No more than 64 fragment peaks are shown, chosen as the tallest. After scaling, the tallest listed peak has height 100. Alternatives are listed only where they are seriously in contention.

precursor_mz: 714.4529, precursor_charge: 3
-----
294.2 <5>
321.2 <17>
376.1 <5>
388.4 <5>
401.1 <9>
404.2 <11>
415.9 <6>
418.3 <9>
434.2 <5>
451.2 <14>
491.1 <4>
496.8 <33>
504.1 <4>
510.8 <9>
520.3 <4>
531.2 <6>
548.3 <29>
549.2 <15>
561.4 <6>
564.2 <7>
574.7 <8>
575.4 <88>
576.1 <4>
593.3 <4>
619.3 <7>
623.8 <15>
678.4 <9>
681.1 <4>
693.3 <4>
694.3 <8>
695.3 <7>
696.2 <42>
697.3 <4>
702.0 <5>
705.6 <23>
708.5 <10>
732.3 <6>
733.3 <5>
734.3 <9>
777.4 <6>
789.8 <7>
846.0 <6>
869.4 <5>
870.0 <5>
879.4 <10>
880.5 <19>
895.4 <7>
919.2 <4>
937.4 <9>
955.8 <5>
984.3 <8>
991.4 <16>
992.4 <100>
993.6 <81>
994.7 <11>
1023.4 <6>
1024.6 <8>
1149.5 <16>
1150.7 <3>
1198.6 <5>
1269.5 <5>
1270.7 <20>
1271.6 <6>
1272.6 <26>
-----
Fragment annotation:
  451.2 y1 +K[TMTpro]
  564.2 y2 +I
  895.4 y5 +PSF
  992.4 y6 +P
  496.8 y6^2
  561.4 y7^2 +E
  777.4 y8^2 +K[TMTpro]
  869.4 y10^2 +AL
  404.2 b1 +[TMTpro]-V
  510.8 b4^2 +ALK[TMTpro]
  1149.5 b5 +E
  575.4 b5^2
  623.8 b6^2 +P
  846.0 b10^2
  434.2 y1-17
  693.3 y3-18
  694.3 y3-17
  376.1 a1
  708.5 precursor-18^3
  1150.7 b5 M+1
Top hit: [TMTpro]-VALK[TMTpro]EPPSFIK[TMTpro] (very strong, 98%)
PTMs: a TMTpro tag on the N-terminus, a TMTpro tag on K4 and a TMTpro tag on K11
Chemical formula: C83[13C]21H172N16[15N]6O24
Monoisotopic mass: 2140.3441 Da
Precursor mass error: -3.4 ppm
Explained intensity: 42%
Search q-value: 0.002
From protein: Titin (TTN, Q8WZ42)
Position in protein: 5969-5979
Observed mass: 2140.337 Da
Order taken from the database: A2-L3, P7-F9

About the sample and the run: Sampled organism(s): Homo sapiens. The digestion used trypsin. Spectra were recorded on Orbitrap Fusion Lumos using CID fragmentation. Fragments were measured at unit resolution, so match them within 0.5 m/z.